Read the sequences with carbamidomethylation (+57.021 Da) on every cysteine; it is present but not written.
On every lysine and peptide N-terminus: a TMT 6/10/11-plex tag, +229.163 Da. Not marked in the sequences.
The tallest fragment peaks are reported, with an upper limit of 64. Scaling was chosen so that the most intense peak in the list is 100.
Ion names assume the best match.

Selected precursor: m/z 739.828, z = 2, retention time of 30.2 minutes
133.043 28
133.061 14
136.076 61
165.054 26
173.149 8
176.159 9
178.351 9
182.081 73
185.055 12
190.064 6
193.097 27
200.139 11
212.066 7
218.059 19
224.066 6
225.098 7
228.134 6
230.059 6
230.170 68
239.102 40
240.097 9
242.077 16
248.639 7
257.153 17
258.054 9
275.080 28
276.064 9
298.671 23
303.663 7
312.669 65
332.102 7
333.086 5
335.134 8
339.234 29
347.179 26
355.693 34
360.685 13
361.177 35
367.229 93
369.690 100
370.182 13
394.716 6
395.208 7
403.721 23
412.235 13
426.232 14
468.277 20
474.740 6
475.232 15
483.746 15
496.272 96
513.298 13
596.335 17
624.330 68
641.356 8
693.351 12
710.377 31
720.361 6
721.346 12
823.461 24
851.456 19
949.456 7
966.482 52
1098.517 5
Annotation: [(496.272, "b2"), (367.229, "b1"), (182.081, "y1"), (230.170, "whole tag"), (624.330, "b3"), (136.076, "imm. Y"), (966.482, "b6"), (239.102, "y2"), (339.234, "a1"), (275.080, "internal-CGG"), (133.043, "imm. C(cam)"), (823.461, "a5"), (468.277, "a2"), (851.456, "b5"), (218.059, "internal-CG"), (596.335, "a3"), (475.232, "b6-NH3^2"), (483.746, "b6^2"), (426.232, "b5^2"), (721.346, "b4-NH3"), (200.139, "internal-NI-CO"), (276.064, "internal-DC"), (335.134, "y4-H2O"), (332.102, "internal-CGGG"), (949.456, "b6-NH3"), (720.361, "b4-H2O"), (474.740, "b6-H2O^2"), (228.134, "internal-NI"), (190.064, "internal-CG-CO"), (333.086, "internal-DCG")]
Candidate peptides:
#1 HEQNIDCGGGY - 99%
Formula: C58[13C]4H92N17[15N]O22S
Theoretical neutral mass: 1477.6459 Da
Cleavages seen: 7 of 10
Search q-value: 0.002
Precursor neutral mass: 1477.641 Da

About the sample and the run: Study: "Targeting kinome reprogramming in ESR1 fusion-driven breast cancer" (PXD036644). Species in the dataset: Homo sapiens and Mus musculus. Conditions of this sample: material: patient-derived xenograft tumor; clinical group: ER-positive breast cancer; fraction: 04. Proteins were proteolysed with trypsin. Instrument: LTQ Orbitrap; fragmentation: HCD.